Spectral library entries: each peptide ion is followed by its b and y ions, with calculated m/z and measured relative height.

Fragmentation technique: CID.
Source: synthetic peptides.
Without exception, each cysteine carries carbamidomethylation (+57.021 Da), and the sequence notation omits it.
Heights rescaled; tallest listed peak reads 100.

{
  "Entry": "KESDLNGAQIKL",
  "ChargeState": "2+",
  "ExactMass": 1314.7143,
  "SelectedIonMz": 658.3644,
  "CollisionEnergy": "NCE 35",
  "mz": [258.145, 260.197, 315.203, 344.169, 345.177, 372.224, 373.281, 408.198, 460.204, 472.228, 486.280, 501.340, 528.770, 572.377, 573.288, 592.817, 594.317, 629.398, 687.331, 743.441, 744.352, 815.389, 856.525, 943.448, 971.552, 1056.532, 1058.584, 1184.627, 1187.627],
  "ab": [4, 26, 1, 1, 2, 1, 10, 2, 23, 6, 1, 5, 10, 5, 13, 23, 9, 16, 7, 19, 9, 13, 30, 46, 5, 100, 34, 2, 32],
  "ion": ["b2", "y2", "y6++", "b6++", "b3", "y7++", "y3", "b8++", "b4", "b9++", "y9++", "y4", "b10++", "y5", "b5", "b11++", "y11++", "y6", "b6", "y7", "b7", "b8", "y8", "b9", "y9", "b10", "y10", "b11", "y11"]
}

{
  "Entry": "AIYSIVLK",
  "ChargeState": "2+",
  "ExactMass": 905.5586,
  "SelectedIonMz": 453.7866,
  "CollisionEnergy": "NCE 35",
  "mz": [147.113, 185.128, 260.197, 280.194, 348.192, 359.265, 361.726, 418.268, 435.224, 472.349, 548.308, 559.381, 647.376, 722.445, 760.460, 835.529],
  "ab": [3, 31, 3, 1, 6, 9, 9, 2, 6, 6, 7, 18, 3, 100, 8, 1],
  "ion": ["y1", "b2", "y2", "y5++", "b3", "y3", "y6++", "y7++", "b4", "y4", "b5", "y5", "b6", "y6", "b7", "y7"]
}

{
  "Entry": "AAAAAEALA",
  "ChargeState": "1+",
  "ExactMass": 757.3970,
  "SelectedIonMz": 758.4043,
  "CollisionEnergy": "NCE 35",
  "mz": [214.119, 274.176, 285.156, 356.193, 403.219, 474.256, 485.235, 545.293, 556.273, 616.330, 669.357, 687.367],
  "ab": [1, 1, 1, 2, 1, 1, 8, 1, 27, 1, 100, 1],
  "ion": ["b3", "y3", "b4", "b5", "y4", "y5", "b6", "y6", "b7", "y7", "b8", "y8"]
}

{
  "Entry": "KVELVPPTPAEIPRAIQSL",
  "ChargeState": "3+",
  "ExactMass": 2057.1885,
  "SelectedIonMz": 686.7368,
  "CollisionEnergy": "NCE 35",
  "mz": [219.134, 228.171, 333.713, 347.193, 357.213, 382.239, 392.737, 432.763, 449.279, 460.277, 470.297, 481.289, 513.801, 516.808, 531.314, 549.319, 569.366, 581.329, 597.846, 637.871, 666.419, 745.422, 763.471, 764.448, 784.468, 794.956, 799.967, 851.499, 856.509, 864.519, 897.552, 916.020, 920.538, 961.572, 964.054, 1026.594, 1032.609, 1097.631, 1161.651, 1194.684, 1274.735, 1295.732],
  "ab": [7, 1, 1, 6, 1, 1, 7, 2, 2, 1, 1, 1, 1, 5, 1, 1, 61, 14, 44, 99, 5, 68, 1, 5, 70, 1, 8, 1, 56, 24, 6, 1, 100, 1, 20, 4, 1, 2, 3, 2, 2, 1],
  "ion": ["y2", "b2", "b6++", "y3", "b3", "b7++", "y7++", "b8++", "y8++", "y4", "b4", "b9++", "y9++", "b10++", "y5", "y10++", "b5", "b11++", "y11++", "b12++", "b6", "y14++", "b7", "b14++", "y7", "y15++", "b15++", "y16++", "b16++", "b8", "y8", "y17++", "b17++", "b9", "b18++", "y9", "b10", "y10", "b11", "y11", "b12", "y12"]
}

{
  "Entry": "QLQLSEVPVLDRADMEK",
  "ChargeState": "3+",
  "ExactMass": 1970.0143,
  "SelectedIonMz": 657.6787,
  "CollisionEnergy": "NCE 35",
  "mz": [204.102, 242.150, 276.155, 297.134, 370.208, 375.184, 407.196, 483.293, 489.240, 522.223, 570.325, 587.300, 593.260, 636.834, 699.367, 701.356, 744.872, 749.361, 798.436, 801.414, 848.440, 864.388, 865.443, 895.488, 912.962, 921.985, 977.472, 994.557, 1076.541, 1107.641, 1173.593, 1222.668, 1401.704, 1488.736],
  "ab": [1, 3, 1, 1, 3, 7, 7, 3, 1, 2, 3, 25, 3, 31, 2, 42, 100, 2, 1, 52, 2, 5, 50, 1, 2, 2, 1, 1, 1, 1, 1, 1, 1, 1],
  "ion": ["y3++", "b2", "y2", "y5++", "b3", "y6++", "y3", "b4", "y8++", "y4", "b5", "y10++", "y5", "y11++", "b6", "y12++", "y13++", "y6", "b7", "y14++", "b15++", "y7", "y15++", "b8", "b16++", "y16++", "y8", "b9", "y9", "b10", "y10", "b11", "y12", "y13"]
}

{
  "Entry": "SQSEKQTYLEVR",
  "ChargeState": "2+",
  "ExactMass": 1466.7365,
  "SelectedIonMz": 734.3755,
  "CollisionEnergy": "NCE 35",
  "mz": [216.098, 274.187, 303.130, 403.230, 432.173, 516.314, 518.793, 533.264, 560.267, 583.314, 626.830, 647.320, 679.377, 688.326, 780.425, 789.374, 908.484, 952.437, 1036.579, 1065.521, 1165.621, 1194.564, 1252.653, 1293.632, 1380.712],
  "ab": [7, 19, 4, 15, 9, 27, 11, 3, 8, 8, 71, 3, 37, 29, 77, 7, 100, 8, 51, 12, 16, 10, 36, 9, 1],
  "ion": ["b2", "y2", "b3", "y3", "b4", "y4", "y8++", "b9++", "b5", "y9++", "y10++", "b11++", "y5", "b6", "y6", "b7", "y7", "b8", "y8", "b9", "y9", "b10", "y10", "b11", "y11"]
}

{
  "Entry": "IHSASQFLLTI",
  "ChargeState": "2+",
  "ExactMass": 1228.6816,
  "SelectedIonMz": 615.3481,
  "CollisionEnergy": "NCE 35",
  "mz": [233.150, 251.150, 338.182, 346.234, 386.193, 409.219, 442.735, 459.318, 496.251, 499.277, 549.801, 558.806, 606.386, 624.310, 734.445, 771.378, 821.477, 884.462, 892.514, 979.546, 997.547, 1098.594, 1116.605],
  "ab": [44, 4, 1, 12, 2, 1, 12, 5, 3, 28, 100, 3, 59, 5, 1, 11, 1, 38, 1, 1, 79, 4, 1],
  "ion": ["y2", "b2", "b3", "y3", "b7++", "b4", "b8++", "y4", "b5", "b9++", "b10++", "y10++", "y5", "b6", "y6", "b7", "y7", "b8", "y8", "y9", "b9", "b10", "y10"]
}